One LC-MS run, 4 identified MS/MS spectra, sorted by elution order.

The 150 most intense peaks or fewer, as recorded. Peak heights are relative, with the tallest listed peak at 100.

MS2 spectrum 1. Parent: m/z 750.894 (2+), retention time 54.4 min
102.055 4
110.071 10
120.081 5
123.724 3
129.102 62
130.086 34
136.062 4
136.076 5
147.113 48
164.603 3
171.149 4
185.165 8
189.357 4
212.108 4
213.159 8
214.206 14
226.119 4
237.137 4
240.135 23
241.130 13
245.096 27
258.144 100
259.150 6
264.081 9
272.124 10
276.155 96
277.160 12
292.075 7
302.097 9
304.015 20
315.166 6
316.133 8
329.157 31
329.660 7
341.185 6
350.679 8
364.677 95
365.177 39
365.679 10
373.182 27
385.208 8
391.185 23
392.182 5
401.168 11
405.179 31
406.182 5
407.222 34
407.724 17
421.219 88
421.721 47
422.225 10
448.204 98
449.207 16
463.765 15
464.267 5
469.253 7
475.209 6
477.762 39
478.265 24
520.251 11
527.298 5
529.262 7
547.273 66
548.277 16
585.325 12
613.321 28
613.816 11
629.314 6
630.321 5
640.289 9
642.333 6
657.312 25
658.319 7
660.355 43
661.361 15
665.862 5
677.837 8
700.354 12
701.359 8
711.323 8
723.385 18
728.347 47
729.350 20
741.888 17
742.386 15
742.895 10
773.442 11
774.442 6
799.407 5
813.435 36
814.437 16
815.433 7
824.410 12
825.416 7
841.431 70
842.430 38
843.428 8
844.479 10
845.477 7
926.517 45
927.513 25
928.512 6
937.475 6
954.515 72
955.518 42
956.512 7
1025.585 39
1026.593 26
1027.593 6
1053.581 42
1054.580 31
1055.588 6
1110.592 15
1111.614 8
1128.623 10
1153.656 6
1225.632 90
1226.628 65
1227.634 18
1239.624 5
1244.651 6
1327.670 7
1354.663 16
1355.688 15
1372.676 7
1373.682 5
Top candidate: TRDFHAIIVGDEK - 99%
Monoisotopic mass: 1499.7732 Da | Explained intensity: 82% | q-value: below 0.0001 | Measured neutral mass: 1499.773 Da | Stretches of unproven order: T1-D3
Peaks accounted for:
102.055	imm E
110.071	imm H
120.081	imm F
129.102	y1-H2O
130.086	y1-NH3
147.113	y1
185.165	internal-IV-CO
213.159	internal-IV
241.130	b2-NH3
258.144	y2-H2O
259.150	y2-H2O iso1
272.124	internal-VGD
276.155	y2
277.160	y2 iso1
302.097	internal-GDE
364.677	b6^2
365.177	b6^2 iso1
365.679	b6^2 iso2
373.182	b3
385.208	internal-IVGD
391.185	y3
401.168	internal-VGDE
421.219	b7^2
421.721	b7^2 iso1
422.225	b7^2 iso2
448.204	y4
449.207	y4 iso1
469.253	b8-NH3^2
477.762	b8^2
478.265	b8^2 iso1
520.251	b4
527.298	b9^2
529.262	y5-H2O
547.273	y5
548.277	y5 iso1
613.321	b11^2
613.816	b11^2 iso1
629.314	a5
640.289	b5-NH3
657.312	b5
658.319	b5 iso1
660.355	y6
661.361	y6 iso1
677.837	b12^2
700.354	a6
701.359	a6 iso1
711.323	b6-NH3
728.347	b6
729.350	b6 iso1
741.888	precursor-H2O^2
742.386	precursor-H2O^2 iso1
742.895	precursor-H2O^2 iso2
773.442	y7
774.442	y7 iso1
813.435	a7
814.437	a7 iso1
815.433	a7 iso2
824.410	b7-NH3
825.416	b7-NH3 iso1
841.431	b7
842.430	b7 iso1
843.428	b7 iso2
844.479	y8
845.477	y8 iso1
926.517	a8
927.513	a8 iso1
928.512	a8 iso2
954.515	b8
955.518	b8 iso1
1025.585	a9
1026.593	a9 iso1
1027.593	a9 iso2
1053.581	b9
1054.580	b9 iso1
1055.588	b9 iso2
1225.632	b11
1226.628	b11 iso1
1227.634	b11 iso2
1354.663	b12

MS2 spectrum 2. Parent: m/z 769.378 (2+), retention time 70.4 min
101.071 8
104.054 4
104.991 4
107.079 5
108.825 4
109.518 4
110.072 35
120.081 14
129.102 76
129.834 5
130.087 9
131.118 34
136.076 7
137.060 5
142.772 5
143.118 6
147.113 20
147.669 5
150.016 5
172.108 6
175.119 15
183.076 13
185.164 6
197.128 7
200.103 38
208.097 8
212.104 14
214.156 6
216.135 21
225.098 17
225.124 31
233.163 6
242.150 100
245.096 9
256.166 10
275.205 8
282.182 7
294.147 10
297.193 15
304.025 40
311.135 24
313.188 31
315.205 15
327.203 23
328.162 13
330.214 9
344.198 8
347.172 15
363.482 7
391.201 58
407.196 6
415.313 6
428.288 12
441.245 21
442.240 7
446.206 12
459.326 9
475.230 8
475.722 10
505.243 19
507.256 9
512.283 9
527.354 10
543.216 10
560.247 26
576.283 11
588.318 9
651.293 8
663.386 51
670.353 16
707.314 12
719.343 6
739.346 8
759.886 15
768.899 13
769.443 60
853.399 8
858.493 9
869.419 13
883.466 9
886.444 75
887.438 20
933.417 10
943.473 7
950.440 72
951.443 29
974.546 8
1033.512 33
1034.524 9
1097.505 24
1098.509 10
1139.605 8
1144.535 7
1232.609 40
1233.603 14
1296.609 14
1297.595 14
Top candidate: IQAQFPNYANPM(+15.99)K - 99%
Monoisotopic mass: 1536.7395 Da | Explained intensity: 54% | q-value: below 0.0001 | Measured neutral mass: 1536.741 Da | Stretches of unproven order: I1-Q2
Peaks accounted for:
101.071	imm Q
104.054	imm M
120.081	imm F
129.102	y1-H2O
130.087	y1-NH3
136.076	imm Y
147.113	y1
214.156	a2
225.124	b2-NH3
242.150	b2
294.147	y2
313.188	b3
327.203	y3-CH4SO
328.162	internal-QAQ
347.172	internal-AQF
391.201	y3
441.245	b4
446.206	internal-PNYA
475.230	internal-QAQF
475.722	y8^2
505.243	y4
512.283	y5-CH4SO
560.247	internal-PNYAN
576.283	y5
588.318	b5
739.346	y6
853.399	y7
886.444	y8-CH4SO
933.417	y8-NH3
950.440	y8
951.443	y8 iso1
1033.512	b9
1034.524	b9 iso1
1097.505	y9
1098.509	y9 iso1
1232.609	y11-CH4SO
1233.603	y11-CH4SO iso1
1296.609	y11

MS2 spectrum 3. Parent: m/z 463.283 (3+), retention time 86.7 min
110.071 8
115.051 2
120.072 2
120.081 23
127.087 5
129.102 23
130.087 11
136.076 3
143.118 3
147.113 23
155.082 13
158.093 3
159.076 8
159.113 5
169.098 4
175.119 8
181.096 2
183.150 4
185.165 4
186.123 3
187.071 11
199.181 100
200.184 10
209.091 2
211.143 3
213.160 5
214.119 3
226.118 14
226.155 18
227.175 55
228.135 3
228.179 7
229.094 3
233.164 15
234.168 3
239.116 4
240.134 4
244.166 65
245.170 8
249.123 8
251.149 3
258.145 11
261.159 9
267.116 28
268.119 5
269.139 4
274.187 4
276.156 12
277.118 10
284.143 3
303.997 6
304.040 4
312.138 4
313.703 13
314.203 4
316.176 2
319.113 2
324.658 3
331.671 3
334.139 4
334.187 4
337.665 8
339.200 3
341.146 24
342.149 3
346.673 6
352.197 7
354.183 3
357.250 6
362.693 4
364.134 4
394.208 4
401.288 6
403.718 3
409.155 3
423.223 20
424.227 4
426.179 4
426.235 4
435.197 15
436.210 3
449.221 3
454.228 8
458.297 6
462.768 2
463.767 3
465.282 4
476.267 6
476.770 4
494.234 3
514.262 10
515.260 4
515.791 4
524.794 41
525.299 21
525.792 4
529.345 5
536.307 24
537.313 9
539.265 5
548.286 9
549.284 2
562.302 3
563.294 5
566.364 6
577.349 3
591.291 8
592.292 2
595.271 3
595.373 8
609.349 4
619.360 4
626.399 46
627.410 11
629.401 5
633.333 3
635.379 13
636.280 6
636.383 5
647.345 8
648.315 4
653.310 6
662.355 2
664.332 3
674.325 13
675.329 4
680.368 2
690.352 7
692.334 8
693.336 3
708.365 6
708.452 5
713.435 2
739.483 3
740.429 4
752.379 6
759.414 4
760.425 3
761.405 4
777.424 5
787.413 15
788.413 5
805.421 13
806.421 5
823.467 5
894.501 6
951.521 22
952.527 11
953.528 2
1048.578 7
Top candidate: IIIPGADIHTLPK - 99%
Monoisotopic mass: 1386.8235 Da | Explained intensity: 43% | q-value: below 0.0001 | Measured neutral mass: 1386.827 Da | Stretches of unproven order: D7-H9
Peaks accounted for:
110.071	imm H
129.102	y1-H2O
130.087	y1-NH3
147.113	y1
199.181	a2
200.184	a2 iso1
226.118	internal-PGA
226.155	y2-H2O
227.175	b2
228.179	b2 iso1
244.166	y2
245.170	y2 iso1
334.187	internal-IHT-H2O
339.200	internal-IPGA
341.146	internal-PGAD
342.149	internal-PGAD iso1
352.197	internal-IHT
357.250	y3
454.228	internal-PGADI
458.297	y4
465.282	internal-IHTL
476.267	y9^2
476.770	y9^2 iso1
515.791	y10-H2O^2
524.794	y10^2
525.299	y10^2 iso1
577.349	y5-H2O
591.291	internal-PGADIH
592.292	internal-PGADIH iso1
823.467	y7
894.501	y8
951.521	y9
952.527	y9 iso1
953.528	y9 iso2
1048.578	y10

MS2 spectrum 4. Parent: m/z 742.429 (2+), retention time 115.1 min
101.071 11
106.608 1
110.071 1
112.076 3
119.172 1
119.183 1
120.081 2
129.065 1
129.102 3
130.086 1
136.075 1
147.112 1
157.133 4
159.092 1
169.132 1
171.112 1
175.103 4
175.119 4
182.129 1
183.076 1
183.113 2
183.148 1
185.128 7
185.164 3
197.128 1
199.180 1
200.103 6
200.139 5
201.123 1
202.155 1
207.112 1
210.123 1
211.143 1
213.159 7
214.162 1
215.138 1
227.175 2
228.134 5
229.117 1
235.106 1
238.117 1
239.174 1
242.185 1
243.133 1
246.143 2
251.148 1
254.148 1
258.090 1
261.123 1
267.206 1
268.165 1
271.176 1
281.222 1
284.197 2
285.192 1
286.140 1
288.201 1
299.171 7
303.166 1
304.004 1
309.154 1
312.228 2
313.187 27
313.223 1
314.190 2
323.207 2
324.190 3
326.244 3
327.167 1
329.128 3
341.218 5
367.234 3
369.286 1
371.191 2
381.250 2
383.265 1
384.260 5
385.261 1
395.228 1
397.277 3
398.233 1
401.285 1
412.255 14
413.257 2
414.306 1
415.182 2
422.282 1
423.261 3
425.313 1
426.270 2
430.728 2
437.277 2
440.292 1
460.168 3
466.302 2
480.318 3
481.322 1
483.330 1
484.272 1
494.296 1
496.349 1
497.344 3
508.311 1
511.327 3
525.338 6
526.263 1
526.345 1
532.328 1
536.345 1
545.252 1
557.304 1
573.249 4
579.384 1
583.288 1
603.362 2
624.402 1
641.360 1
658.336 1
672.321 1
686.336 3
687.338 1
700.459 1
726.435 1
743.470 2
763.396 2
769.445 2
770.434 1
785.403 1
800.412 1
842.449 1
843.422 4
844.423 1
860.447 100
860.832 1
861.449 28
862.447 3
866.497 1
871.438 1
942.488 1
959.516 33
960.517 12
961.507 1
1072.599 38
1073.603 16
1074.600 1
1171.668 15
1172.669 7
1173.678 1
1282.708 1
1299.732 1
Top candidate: LAQVLVPC(+57.02)AMLLR - 99%
Monoisotopic mass: 1482.8415 Da | Explained intensity: 78% | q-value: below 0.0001 | Measured neutral mass: 1482.843 Da | Stretches of unproven order: L1-A2
Peaks accounted for:
101.071	imm Q
157.133	a2
169.132	internal-VP-CO
175.119	y1
185.128	b2
185.164	internal-VL-CO
197.128	internal-VP
199.180	internal-LL-CO
200.103	internal-AQ
200.139	internal-QV-CO
213.159	internal-VL
214.162	internal-VL iso1
227.175	internal-LL
228.134	internal-QV
258.090	internal-PC(+57.02)
271.176	y2-NH3
285.192	a3
288.201	y2
299.171	internal-AQV
312.228	internal-VLV
313.187	b3
314.190	b3 iso1
329.128	internal-PC(+57.02)A
341.218	internal-QVL
384.260	y3-NH3
385.261	y3-NH3 iso1
395.228	b4-NH3
401.285	y3
412.255	b4
413.257	b4 iso1
430.728	y7^2
460.168	internal-PC(+57.02)AM
497.344	a5
508.311	b5-NH3
525.338	b5
526.345	b5 iso1
532.328	y4
573.249	internal-PC(+57.02)AML
603.362	y5
624.402	b6
686.336	internal-PC(+57.02)AMLL
687.338	internal-PC(+57.02)AMLL iso1
763.396	y6
843.422	y7-NH3
844.423	y7-NH3 iso1
860.447	y7
861.449	y7 iso1
862.447	y7 iso2
942.488	y8-NH3
959.516	y8
960.517	y8 iso1
1072.599	y9
1073.603	y9 iso1
1074.600	y9 iso2
1171.668	y10
1172.669	y10 iso1
1173.678	y10 iso2
1282.708	y11-NH3
1299.732	y11

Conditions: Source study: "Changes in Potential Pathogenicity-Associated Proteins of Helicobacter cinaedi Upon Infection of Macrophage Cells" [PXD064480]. Species: Helicobacter cinaedi CCUG 18818 = ATCC BAA-847. Proteome of Helicobacter cinaedi strain BAA-847 was profiled under standard culture conditions and after 24 h infection of M1-type macrophages derived from donor blood, to find proteins linked to pathogenicity and foam cell formation. Conditions of this sample: strain: ATCC BAA-847. Digestion was done with trypsin. The instrument in this experiment was Q Exactive HF.